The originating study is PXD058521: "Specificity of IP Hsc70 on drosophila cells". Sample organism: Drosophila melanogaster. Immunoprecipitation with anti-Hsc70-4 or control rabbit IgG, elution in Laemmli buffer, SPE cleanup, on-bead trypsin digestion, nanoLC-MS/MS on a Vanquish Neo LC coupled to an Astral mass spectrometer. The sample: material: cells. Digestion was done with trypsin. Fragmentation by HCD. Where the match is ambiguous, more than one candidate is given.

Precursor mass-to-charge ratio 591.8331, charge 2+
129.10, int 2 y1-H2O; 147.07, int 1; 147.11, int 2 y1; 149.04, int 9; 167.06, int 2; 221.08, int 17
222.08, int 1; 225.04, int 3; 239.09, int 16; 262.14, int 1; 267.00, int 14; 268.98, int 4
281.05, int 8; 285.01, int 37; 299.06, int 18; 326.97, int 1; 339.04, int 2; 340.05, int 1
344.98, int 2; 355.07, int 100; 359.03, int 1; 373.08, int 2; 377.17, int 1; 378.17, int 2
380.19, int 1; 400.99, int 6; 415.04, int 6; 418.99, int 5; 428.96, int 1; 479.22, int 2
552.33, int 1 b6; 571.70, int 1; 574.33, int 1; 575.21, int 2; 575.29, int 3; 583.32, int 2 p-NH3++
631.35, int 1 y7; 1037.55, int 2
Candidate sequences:
* RGPAGIP[Oxidation]GVSGAK (prob. 25%)
* other (prob. 75%)